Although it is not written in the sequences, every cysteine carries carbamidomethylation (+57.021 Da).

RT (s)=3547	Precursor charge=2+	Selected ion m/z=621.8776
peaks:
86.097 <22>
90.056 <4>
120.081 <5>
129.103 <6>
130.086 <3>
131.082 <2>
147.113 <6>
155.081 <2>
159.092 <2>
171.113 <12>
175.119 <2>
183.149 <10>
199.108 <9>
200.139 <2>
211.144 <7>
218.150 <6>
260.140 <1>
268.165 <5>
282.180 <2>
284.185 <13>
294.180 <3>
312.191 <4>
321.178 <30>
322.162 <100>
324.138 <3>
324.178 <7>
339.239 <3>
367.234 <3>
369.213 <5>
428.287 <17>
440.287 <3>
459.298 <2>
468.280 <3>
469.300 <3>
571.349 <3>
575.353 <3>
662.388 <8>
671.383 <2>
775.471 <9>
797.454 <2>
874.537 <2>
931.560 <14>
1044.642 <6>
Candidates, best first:
1) TPLGVLSFPLAK 70%
2) TPIGVLSFPLAK 30%
Observed mass: 1241.741 Da
Explained peaks for the first candidate:
ion	m/z
L/I immonium	86.097
F immonium	120.081
y1-18	129.103
y1-17	130.086
y1	147.113
a2	171.113
b2	199.108
y2-18	200.139
y2	218.150
PLG internal	268.165
PLA internal	282.180
b3-18	294.180
b3	312.191
PLGV internal	367.234
b4	369.213
y4	428.287
a5	440.287
b5	468.280
y11^2+	571.349
y5	575.353
y6	662.388
y7	775.471
b8-18	797.454
y8	874.537
y9	931.560
y10	1044.642

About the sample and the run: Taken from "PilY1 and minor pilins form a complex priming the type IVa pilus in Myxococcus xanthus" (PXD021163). Species of origin: Myxococcus xanthus DK 1622. Cleaved with trypsin. Instrument: Q Exactive.